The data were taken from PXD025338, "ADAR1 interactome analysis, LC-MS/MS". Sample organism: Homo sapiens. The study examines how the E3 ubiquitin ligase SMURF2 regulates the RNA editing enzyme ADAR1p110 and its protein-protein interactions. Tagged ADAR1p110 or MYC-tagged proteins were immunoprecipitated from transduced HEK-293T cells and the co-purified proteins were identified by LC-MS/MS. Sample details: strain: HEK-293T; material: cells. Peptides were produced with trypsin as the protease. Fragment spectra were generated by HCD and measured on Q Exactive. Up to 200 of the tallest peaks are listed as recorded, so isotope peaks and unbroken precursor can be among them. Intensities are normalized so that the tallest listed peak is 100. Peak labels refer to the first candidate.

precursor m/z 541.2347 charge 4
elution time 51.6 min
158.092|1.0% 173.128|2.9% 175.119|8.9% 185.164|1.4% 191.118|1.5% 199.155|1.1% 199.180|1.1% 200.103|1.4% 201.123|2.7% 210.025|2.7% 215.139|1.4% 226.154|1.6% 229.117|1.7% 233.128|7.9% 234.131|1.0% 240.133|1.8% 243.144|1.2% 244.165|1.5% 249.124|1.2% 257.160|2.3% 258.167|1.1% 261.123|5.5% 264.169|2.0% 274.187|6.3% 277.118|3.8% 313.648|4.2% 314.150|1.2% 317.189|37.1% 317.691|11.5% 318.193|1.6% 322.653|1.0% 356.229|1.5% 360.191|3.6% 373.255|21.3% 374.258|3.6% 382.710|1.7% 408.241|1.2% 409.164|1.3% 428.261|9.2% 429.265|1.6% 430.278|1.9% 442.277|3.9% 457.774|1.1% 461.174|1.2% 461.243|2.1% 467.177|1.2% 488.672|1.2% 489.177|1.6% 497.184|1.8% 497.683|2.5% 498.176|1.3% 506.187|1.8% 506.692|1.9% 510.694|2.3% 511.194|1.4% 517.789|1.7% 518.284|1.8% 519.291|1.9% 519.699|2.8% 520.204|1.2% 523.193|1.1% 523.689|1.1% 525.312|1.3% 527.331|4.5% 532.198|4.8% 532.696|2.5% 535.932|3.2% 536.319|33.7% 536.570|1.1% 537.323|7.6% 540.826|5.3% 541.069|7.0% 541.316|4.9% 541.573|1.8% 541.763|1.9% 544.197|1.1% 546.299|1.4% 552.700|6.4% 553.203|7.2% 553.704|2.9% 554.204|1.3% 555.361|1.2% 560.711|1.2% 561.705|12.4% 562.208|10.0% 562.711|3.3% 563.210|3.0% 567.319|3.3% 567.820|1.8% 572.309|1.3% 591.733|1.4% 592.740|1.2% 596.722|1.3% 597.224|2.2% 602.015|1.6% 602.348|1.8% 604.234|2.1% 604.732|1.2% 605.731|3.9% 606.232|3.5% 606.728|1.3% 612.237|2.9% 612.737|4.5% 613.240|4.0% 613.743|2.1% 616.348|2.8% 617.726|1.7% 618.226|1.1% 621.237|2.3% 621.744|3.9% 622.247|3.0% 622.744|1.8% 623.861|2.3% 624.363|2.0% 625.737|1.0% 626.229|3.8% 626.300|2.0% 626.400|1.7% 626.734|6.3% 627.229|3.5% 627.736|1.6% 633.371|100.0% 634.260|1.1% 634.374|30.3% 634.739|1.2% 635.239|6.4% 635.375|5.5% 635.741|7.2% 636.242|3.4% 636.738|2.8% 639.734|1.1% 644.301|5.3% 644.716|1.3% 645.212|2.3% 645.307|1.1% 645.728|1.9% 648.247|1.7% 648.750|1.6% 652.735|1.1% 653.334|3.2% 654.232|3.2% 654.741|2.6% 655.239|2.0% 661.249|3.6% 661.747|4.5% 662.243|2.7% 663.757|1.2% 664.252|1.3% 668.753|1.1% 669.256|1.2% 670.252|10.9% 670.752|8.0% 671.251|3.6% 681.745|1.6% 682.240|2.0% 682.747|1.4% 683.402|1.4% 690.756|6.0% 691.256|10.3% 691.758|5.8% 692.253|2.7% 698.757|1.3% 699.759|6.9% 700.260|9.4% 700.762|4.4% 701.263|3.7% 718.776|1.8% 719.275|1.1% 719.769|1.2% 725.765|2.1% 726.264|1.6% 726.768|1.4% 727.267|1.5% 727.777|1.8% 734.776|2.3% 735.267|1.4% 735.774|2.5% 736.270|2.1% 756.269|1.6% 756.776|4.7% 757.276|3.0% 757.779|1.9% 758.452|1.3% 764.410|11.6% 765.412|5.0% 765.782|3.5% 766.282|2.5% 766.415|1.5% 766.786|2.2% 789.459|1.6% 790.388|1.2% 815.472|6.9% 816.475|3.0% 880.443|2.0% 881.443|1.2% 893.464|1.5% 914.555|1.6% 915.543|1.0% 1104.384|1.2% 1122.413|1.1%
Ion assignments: 633.37 is y5 | 317.19 is y5^2 | 536.32 is y4 | 634.37 is y5 iso1 | 373.26 is y3 | 561.71 is b9^2 | 764.41 is y6 | 317.69 is y5^2 iso1 | 562.21 is b9^2 iso1 | 700.26 is b11^2 iso1 | 175.12 is y1 | 233.13 is internal PY-CO | 537.32 is y4 iso1 | 553.20 is b9-H2O^2 iso1 | 635.74 is b10^2 iso1 | 699.76 is b11^2 | 552.70 is b9-H2O^2 | 635.24 is b10^2 | 274.19 is y2 | 690.76 is b11-H2O^2 | 261.12 is internal PY | 635.38 is y5 iso2 | 644.30 is b5 | 765.41 is y6 iso1 | 700.76 is b11^2 iso2 | 313.65 is b5-H2O^2 | 277.12 is internal FE | 626.23 is b10-H2O^2 | 701.26 is b11^2 iso3 | 374.26 is y3 iso1 | 360.19 is internal PYV | 636.24 is b10^2 iso2 | 562.71 is b9^2 iso2 | 563.21 is b9^2 iso3 | 553.70 is b9-H2O^2 iso2 | 636.74 is b10^2 iso3 | 616.35 is y5-NH3 | 257.16 is y2-NH3 | 597.22 is b14^3 | 519.29 is y4-NH3 | 240.13 is b2-H2O | 382.71 is y6^2 | 756.27 is b12-H2O^2 | 318.19 is y5^2 iso2 | 356.23 is y3-NH3 | 766.42 is y6 iso2 | 200.10 is internal AQ | 554.20 is b9-H2O^2 iso3 | 314.15 is b5-H2O^2 iso1 | 1104.38 is b9-H2O | 249.12 is internal FE-CO | 488.67 is b8-H2O^2 | 645.31 is b5 iso1 | 234.13 is internal PY-CO iso1 | 158.09 is y1-NH3 | 322.65 is b5^2
Possible identities:
- EKDRDPEAQFEMPYVVR + an iron(III) ion in place of three protons (+52.911 Da) (site open) | 90%
Observed mass: 2160.910 Da